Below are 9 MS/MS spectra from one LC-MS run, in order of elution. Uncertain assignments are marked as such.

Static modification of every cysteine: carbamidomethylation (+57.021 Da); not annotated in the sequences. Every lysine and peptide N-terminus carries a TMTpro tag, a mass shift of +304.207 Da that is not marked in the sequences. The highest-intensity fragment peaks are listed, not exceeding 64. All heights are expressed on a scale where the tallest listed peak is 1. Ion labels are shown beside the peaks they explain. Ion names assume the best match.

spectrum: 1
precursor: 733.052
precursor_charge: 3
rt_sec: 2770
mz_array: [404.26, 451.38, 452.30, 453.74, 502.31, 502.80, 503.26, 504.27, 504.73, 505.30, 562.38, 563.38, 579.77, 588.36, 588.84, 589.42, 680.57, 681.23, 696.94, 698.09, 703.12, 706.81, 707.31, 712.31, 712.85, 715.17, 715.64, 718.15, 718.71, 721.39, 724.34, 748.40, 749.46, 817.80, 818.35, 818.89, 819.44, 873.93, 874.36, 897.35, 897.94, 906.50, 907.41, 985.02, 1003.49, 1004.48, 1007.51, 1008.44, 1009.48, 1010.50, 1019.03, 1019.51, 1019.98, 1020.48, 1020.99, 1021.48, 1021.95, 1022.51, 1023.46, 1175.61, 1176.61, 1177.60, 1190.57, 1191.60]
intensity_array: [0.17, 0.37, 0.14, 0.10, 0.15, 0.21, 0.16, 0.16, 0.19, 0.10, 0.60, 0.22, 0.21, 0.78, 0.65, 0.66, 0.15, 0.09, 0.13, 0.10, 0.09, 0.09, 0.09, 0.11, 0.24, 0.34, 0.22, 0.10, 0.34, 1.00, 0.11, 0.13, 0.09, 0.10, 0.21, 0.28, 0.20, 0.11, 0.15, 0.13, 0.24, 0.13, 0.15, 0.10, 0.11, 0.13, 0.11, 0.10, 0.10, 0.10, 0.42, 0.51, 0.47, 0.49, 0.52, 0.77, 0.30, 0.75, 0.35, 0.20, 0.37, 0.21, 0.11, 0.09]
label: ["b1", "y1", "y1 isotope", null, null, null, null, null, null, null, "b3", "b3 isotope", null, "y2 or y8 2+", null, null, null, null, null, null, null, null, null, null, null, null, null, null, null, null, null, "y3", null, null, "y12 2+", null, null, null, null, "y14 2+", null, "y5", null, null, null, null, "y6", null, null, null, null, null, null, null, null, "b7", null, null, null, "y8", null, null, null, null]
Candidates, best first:
* VGTPCTTPATGTCHK with an M+1 precursor (prob. 0.99)

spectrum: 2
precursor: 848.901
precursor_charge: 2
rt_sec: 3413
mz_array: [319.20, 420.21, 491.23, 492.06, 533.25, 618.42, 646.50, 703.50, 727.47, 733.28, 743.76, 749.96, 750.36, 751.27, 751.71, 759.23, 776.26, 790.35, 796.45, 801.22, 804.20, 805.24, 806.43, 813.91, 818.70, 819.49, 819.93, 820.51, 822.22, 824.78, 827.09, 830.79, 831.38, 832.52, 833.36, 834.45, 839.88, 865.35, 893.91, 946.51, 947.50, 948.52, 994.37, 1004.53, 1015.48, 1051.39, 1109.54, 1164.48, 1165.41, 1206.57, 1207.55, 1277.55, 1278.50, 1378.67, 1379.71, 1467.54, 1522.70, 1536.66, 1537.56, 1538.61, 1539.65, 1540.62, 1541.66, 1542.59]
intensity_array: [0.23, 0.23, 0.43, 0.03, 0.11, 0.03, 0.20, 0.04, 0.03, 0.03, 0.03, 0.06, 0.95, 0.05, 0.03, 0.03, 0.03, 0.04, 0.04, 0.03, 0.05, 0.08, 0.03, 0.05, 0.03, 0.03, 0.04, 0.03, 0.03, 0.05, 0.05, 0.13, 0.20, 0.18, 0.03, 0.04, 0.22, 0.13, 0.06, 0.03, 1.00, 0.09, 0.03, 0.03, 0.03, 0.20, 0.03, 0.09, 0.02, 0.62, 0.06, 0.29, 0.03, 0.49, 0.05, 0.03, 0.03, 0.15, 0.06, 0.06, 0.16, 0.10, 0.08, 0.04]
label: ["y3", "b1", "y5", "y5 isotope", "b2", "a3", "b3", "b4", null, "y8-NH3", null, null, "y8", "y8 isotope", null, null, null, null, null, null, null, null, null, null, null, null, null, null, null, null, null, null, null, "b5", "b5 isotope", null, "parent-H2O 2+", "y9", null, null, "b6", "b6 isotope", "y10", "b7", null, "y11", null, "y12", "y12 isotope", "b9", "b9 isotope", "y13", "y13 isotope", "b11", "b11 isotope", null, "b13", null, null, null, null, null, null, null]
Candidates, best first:
* DLLGEN[Deamidated]GSDGDGSR (prob. 0.99)

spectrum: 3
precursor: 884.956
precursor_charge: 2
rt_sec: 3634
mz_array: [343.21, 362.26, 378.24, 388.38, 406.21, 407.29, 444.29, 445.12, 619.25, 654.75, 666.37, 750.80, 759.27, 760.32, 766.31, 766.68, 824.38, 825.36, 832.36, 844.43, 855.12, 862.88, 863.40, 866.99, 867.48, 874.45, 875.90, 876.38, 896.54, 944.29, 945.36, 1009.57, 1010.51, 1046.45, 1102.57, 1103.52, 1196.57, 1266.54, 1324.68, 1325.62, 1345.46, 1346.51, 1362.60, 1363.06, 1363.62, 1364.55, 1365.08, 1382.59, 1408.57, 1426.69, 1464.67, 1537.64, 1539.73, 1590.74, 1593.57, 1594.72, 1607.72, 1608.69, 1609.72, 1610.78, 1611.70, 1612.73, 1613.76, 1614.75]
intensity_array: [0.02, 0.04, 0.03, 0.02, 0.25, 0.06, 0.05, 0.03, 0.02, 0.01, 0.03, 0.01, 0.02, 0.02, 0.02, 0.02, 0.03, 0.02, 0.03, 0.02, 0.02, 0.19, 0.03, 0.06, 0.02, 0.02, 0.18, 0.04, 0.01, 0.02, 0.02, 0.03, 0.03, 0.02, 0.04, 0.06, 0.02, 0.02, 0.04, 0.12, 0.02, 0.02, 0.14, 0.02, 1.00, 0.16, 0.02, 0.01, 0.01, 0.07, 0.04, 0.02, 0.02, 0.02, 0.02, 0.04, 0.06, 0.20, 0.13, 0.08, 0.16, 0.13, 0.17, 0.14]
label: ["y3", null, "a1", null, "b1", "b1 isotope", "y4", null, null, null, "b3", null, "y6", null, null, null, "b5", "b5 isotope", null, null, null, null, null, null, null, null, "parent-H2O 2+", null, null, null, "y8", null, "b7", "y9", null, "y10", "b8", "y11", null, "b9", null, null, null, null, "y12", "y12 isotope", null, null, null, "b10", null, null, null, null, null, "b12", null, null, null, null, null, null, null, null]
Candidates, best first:
* TPYGTAN[Deamidated]WETPAR (prob. 0.90)

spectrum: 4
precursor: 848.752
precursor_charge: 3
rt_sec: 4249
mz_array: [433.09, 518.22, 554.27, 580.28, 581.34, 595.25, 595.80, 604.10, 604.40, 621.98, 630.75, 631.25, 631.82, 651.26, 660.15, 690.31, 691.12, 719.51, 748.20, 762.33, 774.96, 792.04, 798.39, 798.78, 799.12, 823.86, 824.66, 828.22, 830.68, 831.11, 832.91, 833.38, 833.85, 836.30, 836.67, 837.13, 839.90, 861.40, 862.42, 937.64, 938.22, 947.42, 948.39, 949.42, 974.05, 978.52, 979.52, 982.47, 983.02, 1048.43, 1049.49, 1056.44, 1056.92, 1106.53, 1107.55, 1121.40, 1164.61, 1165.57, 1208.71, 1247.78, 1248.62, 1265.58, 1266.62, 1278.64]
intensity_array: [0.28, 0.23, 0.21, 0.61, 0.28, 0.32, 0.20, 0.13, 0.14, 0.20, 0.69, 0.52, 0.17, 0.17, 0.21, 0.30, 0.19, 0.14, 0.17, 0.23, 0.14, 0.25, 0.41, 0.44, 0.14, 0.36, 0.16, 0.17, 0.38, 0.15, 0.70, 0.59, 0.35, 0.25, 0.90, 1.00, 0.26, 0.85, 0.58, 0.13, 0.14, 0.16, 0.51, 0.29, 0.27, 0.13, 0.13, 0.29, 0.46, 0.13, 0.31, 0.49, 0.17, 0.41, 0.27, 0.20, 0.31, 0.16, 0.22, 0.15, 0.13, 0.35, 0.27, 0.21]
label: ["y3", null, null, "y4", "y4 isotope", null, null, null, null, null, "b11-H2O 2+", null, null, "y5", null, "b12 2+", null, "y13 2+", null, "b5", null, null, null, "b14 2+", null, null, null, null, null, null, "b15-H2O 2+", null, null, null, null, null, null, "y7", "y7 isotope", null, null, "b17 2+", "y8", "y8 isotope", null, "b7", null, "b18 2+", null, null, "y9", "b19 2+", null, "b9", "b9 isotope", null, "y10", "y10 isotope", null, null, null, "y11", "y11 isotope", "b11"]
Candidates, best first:
* IGATDTDGATATDTSPLAFEER with an M+1 precursor (prob. 0.99)

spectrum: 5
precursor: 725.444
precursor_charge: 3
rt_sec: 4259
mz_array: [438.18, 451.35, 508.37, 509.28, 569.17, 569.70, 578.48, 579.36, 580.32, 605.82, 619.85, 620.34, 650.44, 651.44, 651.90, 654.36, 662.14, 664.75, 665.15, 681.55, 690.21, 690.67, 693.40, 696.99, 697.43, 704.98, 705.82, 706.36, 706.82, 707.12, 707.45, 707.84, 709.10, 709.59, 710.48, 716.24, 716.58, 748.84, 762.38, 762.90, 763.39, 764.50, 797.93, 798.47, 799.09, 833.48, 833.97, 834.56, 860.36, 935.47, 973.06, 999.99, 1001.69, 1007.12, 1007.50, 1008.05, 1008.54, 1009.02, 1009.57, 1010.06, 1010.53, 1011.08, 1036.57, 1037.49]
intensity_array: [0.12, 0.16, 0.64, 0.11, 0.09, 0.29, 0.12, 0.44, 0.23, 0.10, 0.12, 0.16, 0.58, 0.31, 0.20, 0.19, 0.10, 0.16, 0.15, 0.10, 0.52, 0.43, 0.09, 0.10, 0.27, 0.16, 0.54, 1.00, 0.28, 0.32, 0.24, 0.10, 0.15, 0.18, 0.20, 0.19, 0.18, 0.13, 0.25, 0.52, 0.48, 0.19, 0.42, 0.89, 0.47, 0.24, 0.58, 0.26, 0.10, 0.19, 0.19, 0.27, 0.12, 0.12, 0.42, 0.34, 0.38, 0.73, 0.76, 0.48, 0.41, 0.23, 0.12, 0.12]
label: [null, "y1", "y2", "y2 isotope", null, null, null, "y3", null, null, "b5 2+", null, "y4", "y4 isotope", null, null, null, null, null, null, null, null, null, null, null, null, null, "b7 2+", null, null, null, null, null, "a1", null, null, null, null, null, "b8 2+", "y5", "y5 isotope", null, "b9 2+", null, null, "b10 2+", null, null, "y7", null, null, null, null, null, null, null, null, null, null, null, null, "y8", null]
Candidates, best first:
* KLTWTGDIAAGK with an M+1 precursor (prob. 0.99)

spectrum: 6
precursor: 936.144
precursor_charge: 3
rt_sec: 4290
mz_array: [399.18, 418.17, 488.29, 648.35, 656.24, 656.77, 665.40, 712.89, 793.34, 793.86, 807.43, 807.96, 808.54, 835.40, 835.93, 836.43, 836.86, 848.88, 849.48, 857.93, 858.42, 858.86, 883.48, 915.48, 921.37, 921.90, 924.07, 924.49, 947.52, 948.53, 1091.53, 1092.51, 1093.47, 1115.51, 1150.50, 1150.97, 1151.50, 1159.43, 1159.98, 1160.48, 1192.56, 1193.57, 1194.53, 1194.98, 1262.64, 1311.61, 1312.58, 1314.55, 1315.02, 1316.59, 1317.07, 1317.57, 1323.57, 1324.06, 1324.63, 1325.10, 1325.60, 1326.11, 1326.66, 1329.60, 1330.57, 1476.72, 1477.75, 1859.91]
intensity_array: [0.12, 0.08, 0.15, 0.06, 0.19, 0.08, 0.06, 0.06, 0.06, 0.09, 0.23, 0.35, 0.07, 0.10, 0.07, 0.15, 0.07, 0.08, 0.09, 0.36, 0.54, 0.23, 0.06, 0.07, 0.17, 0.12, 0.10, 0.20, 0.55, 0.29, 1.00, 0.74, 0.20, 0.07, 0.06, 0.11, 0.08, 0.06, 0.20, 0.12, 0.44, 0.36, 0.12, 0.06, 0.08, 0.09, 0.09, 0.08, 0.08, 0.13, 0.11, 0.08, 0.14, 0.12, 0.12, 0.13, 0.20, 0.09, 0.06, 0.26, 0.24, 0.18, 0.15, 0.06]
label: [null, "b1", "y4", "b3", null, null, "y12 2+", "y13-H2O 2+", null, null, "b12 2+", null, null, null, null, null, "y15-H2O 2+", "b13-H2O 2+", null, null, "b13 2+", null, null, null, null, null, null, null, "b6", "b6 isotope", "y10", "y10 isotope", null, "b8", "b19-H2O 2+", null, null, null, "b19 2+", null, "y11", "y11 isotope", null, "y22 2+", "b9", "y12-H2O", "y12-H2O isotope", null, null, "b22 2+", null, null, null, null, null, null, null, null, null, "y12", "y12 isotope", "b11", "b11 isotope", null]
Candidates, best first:
* LTENGQPAFTLHTPSGCSDVTLR with an M+1 precursor (prob. 0.90)

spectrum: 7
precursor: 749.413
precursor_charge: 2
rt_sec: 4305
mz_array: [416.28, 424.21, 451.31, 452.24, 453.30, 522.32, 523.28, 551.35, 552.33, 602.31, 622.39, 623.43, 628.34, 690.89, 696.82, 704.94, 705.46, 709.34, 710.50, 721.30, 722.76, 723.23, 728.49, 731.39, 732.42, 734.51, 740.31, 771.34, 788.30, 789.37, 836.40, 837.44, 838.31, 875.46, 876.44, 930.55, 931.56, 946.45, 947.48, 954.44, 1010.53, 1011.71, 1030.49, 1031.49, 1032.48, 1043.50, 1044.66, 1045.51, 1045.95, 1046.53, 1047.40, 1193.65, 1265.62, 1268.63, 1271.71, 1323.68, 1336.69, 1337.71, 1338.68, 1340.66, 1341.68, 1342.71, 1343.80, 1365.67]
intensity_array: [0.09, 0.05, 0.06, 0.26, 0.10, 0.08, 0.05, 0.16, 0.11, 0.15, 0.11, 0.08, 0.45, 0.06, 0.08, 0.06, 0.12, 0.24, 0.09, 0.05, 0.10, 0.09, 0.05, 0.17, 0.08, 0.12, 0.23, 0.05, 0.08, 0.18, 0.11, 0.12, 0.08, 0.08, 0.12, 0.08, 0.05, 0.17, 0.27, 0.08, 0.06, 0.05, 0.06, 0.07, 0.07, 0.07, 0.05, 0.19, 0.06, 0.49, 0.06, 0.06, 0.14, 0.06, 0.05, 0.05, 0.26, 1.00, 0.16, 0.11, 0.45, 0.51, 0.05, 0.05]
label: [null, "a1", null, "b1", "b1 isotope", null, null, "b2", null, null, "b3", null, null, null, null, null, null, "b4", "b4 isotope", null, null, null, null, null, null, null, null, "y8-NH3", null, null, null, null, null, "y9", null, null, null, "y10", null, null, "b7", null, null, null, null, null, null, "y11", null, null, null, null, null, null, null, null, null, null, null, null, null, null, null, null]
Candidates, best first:
* FVASPFGPAGSR with an M+1 precursor (prob. 0.80)

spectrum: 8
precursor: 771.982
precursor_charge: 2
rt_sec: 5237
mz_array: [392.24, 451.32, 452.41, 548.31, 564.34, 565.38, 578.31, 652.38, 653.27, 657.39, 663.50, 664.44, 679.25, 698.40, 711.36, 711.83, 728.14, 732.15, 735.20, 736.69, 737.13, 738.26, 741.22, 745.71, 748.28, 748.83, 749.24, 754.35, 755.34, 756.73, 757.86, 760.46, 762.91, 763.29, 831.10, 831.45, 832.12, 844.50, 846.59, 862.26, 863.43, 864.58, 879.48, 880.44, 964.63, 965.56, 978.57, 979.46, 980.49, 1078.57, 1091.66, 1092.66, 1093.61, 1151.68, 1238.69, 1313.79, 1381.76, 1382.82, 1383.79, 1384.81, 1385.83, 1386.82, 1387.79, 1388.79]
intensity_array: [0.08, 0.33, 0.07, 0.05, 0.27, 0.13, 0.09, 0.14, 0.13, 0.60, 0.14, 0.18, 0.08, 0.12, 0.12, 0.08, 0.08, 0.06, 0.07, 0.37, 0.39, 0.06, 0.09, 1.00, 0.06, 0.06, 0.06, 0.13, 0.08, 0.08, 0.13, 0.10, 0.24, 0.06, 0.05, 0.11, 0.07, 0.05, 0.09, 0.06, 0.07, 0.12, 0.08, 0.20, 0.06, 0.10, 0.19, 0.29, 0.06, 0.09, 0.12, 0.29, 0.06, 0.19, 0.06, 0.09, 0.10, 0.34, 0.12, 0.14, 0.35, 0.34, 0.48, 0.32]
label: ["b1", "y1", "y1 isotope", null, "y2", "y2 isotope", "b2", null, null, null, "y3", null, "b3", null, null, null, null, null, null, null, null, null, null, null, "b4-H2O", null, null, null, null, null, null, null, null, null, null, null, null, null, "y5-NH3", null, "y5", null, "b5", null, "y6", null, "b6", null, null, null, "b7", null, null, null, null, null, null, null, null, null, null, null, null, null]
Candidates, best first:
* SWTSLVLK with an M+1 precursor (prob. 0.80)

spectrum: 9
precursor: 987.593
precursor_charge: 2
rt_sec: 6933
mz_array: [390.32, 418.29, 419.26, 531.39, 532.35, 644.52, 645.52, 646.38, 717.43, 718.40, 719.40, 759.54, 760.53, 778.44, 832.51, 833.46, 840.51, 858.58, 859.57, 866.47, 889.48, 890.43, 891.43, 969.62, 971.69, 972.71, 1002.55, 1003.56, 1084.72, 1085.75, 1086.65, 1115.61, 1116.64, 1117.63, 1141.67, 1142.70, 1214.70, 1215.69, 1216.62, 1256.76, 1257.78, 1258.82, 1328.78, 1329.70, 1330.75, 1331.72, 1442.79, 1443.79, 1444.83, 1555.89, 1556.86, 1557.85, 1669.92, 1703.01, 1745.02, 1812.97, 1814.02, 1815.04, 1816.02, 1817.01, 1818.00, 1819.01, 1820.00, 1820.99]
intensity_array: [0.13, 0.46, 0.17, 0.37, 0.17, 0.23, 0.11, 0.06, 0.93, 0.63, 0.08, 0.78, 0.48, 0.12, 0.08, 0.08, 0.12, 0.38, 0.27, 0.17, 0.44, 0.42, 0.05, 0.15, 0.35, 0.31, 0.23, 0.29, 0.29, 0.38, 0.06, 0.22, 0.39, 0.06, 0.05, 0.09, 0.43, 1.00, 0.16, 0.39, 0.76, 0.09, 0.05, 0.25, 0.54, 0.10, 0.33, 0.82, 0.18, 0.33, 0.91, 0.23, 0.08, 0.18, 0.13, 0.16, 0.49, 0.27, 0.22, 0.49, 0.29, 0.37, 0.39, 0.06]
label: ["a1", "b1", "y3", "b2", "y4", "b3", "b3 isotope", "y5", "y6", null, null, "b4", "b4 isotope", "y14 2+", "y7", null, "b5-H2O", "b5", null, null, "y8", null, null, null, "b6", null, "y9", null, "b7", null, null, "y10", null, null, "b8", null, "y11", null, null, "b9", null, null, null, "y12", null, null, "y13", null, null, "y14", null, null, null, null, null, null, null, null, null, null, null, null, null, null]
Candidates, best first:
* LILDVLLGDANLFPR with an M+1 precursor (prob. 0.55)
* LILDVLLGDAN[Deamidated]LFPR (prob. 0.45)
The extra dalton could be deamidation or an isotope peak.

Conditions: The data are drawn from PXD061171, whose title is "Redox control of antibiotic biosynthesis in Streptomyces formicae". This sample is of Streptomyces formicae origin. Conditions of this sample: material: whole-cell biomass; medium: SFM agar; time: 5 days growth. The protease used was trypsin. Run on Orbitrap Eclipse, fragmented with CID. Low-resolution MS/MS; allow 0.5 m/z on fragment masses.